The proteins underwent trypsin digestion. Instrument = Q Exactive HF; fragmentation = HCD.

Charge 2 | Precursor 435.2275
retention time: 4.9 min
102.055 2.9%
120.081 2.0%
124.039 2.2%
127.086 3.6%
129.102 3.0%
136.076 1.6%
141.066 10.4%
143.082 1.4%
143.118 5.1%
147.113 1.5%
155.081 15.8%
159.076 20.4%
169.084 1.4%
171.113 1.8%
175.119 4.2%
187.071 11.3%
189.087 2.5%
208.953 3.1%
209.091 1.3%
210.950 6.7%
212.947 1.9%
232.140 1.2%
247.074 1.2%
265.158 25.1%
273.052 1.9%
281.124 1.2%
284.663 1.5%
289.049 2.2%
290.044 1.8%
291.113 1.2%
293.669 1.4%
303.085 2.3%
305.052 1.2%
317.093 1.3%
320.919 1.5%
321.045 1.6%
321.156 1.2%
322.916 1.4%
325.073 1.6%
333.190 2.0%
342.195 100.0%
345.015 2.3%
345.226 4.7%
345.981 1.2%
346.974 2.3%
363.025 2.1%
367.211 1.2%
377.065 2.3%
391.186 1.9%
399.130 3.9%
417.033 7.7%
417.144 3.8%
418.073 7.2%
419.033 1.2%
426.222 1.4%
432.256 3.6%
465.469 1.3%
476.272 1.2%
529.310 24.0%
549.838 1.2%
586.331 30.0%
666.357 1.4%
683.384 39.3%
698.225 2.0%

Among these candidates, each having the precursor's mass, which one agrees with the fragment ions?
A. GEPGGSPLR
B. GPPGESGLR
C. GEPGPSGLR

Choice C, GEPGPSGLR. Ion matches (b and y): 8 for A, 4 for B and 10 for C.

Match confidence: 0.99
Ions assigned:
y7++	342.195
y7	683.384
y6	586.331
y5++	265.158
y5	529.310
a2	159.076
int. PG	155.081
b2	187.071
int. GL-CO	143.118
y3	345.226
y1	175.119
int. PG-CO	127.086
y4	432.256
imm E	102.055
y7-H2O++	333.190
int. GL	171.113
y6-H2O++	284.663
y7-NH3	666.357
y6++	293.669
prec-H2O++	426.222